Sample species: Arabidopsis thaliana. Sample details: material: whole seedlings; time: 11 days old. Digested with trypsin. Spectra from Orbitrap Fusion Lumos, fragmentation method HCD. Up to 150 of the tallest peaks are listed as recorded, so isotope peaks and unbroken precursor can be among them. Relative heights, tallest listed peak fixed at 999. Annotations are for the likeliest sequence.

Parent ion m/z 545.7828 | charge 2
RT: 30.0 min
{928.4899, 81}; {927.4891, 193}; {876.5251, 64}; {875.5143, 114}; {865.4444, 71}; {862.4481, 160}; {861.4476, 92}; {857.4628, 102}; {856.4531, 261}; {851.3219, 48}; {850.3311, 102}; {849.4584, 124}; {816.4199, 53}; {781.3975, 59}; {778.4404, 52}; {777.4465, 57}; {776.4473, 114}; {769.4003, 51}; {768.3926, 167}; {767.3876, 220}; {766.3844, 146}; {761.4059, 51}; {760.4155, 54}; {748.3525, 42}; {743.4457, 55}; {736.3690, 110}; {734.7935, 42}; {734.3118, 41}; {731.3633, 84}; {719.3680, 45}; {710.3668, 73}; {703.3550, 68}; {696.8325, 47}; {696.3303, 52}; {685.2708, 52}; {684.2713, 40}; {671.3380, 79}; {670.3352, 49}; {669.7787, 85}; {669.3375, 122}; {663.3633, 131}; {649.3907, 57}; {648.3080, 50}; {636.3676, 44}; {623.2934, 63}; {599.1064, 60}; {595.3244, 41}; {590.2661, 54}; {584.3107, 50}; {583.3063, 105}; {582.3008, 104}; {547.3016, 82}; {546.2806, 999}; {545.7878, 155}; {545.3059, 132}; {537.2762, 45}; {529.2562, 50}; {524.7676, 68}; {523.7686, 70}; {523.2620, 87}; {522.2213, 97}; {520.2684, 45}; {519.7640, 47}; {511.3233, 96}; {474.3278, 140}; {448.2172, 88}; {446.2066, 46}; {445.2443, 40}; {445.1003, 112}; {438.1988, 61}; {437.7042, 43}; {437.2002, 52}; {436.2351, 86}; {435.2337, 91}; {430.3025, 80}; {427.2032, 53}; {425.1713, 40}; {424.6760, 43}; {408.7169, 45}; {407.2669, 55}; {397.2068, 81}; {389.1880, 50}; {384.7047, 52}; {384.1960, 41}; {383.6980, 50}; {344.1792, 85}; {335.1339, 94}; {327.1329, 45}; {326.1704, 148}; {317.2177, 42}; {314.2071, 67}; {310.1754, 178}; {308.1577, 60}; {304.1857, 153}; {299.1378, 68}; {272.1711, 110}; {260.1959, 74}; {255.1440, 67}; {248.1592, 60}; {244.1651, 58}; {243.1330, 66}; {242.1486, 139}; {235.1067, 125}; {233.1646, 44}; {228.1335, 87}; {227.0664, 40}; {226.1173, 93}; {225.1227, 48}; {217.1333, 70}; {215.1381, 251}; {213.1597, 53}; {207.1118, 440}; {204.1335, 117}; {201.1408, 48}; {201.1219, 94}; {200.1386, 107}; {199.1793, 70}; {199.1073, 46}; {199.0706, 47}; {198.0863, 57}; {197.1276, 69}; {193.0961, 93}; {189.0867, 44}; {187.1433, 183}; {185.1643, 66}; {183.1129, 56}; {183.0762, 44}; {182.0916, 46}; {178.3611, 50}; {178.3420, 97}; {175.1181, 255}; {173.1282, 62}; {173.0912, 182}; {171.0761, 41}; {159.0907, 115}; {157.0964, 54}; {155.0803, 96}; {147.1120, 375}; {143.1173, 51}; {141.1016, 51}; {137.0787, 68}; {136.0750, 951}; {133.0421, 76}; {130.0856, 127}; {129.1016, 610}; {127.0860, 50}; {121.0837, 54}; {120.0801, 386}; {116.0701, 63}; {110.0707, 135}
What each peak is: 136.0750: Y immonium, 129.1016: y1-H2O, 207.1118: a2, 147.1120: y1, 856.4531: y7, 927.4891: y8, 310.1754: y2, 130.0856: y1-NH3, 235.1067: b2, 857.4628: y7 13C, 335.1339: int. GYN, 448.2172: int. GYNL, 928.4899: y8 13C, 137.0787: Y immonium 13C, 636.3676: y5
Peptide matches:
* YAGYNLVYK: high, 99%
Modified residues: none
Molecular formula: C53H75N11O14
Share of listed intensity explained: 24%
Cleavages seen: 5 of 8
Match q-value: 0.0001
Precursor neutral mass: 1089.551 Da
Probable second peptide in the scan: QAC[+57.0215]DKFDPSFYPR (3+), giving 175.1181: y1, 272.1711: y2, 435.2337: y3, 582.3008: y4, 669.3375: y5, 766.3844: y6